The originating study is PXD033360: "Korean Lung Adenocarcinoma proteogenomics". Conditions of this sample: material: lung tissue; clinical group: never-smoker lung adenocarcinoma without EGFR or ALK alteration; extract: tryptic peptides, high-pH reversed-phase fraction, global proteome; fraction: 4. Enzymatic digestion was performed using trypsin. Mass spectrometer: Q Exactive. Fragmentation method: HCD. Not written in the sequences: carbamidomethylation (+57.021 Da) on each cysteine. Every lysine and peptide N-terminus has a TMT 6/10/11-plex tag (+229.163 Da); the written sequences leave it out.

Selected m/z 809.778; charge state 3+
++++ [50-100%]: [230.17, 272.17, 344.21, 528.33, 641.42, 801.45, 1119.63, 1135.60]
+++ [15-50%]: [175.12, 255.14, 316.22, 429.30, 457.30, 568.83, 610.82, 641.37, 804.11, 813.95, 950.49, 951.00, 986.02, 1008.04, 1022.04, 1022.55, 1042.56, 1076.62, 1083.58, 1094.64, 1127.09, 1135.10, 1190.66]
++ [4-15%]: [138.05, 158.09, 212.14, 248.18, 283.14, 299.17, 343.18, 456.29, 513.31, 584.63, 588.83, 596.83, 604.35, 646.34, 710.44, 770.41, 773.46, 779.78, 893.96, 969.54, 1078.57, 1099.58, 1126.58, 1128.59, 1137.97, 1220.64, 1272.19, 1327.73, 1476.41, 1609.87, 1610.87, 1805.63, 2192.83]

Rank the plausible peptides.
NLALCPANHAPLREQGAIPR
Match confidence: 0.99

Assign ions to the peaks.
y1 = 175.12 | y2 = 272.17 | y4 = 456.29 | y5 = 513.31 | y6 = 641.37 | y7 = 770.41 | y10^2 = 568.83 | y11^2 = 604.35 | y15^2 = 813.95 | y16^2 = 893.96 | y18^2 = 986.02 | y19^2 = 1042.56 | b1 = 344.21 | b2 = 457.30 | b3 = 528.33 | b4 = 641.42 | b5 = 801.45 | b7 = 969.54 | b8 = 1083.58 | b9 = 1220.64 | b9^2 = 610.82 | b10^2 = 646.34 | b17^2 = 1022.04 | b18^2 = 1078.57 | y1-NH3 = 158.09 | y2-NH3 = 255.14 | y10-NH3 = 1119.63 | y11-NH3 = 1190.66 | y12-NH3 = 1327.73 | y15-NH3 = 1609.87 | a1 = 316.22 | a2 = 429.30 | a5 = 773.46 | p-NH3^3 = 804.11 | int(PAN) = 283.14 | intact tag = 230.17 | y15-NH3 13C = 1610.87

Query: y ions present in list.
y1, y2, y4, y5, y6, y7, y10, y11, y15, y16, y18 and y19.

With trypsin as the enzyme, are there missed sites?
Yes: after R13 (1 in all).

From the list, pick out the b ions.
b1, b2, b3, b4, b5, b7, b8, b9, b10, b17 and b18.